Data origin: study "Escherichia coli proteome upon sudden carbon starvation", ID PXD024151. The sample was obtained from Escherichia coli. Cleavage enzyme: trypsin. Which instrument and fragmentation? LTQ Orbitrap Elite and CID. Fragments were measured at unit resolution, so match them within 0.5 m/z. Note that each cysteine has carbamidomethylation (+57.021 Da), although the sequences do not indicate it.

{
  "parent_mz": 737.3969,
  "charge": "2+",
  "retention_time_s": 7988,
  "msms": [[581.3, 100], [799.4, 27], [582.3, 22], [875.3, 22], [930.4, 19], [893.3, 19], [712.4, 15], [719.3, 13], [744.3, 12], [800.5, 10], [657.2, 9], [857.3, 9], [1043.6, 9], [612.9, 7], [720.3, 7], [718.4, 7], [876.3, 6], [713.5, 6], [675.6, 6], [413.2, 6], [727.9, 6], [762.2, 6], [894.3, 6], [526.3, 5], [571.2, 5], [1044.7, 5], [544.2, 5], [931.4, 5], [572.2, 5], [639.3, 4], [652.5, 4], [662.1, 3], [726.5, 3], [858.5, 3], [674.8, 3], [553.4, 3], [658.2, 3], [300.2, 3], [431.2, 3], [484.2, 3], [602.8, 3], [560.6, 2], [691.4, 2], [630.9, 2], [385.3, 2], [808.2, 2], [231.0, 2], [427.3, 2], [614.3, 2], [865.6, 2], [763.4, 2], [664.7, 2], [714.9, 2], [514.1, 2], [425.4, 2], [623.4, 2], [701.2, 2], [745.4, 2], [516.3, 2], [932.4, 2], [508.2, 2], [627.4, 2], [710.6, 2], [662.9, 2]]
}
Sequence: TESILMSMPPLVR
Conf.: 99%
Could also be: none in contention
Modifications: none
Molecular formula: C64H112N16O19S2
Monoisotopic mass: 1472.7731 Da
Mass error: +4.2 ppm
Explained intensity: 72%
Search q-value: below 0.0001
Species: Escherichia coli
Precursor neutral mass: 1472.779 Da
Fragment matches: 231.0 -> b2, 300.2 -> b3-H2O, 413.2 -> b4-H2O, 431.2 -> b4, 484.2 -> y4, 516.3 -> a5, 526.3 -> b5-H2O, 544.2 -> b5, 581.3 -> y5, 582.3 -> y5 13C, 657.2 -> b6-H2O, 658.2 -> b6-H2O 13C, 712.4 -> y6, 713.5 -> y6 13C, 744.3 -> b7-H2O, 745.4 -> b7-H2O 13C, 762.2 -> b7, 763.4 -> b7 13C, 799.4 -> y7, 800.5 -> y7 13C, 875.3 -> b8-H2O, 876.3 -> b8-H2O 13C, 893.3 -> b8, 894.3 -> b8 13C, 930.4 -> y8, 931.4 -> y8 13C, 1043.6 -> y9, 1044.7 -> y9 13C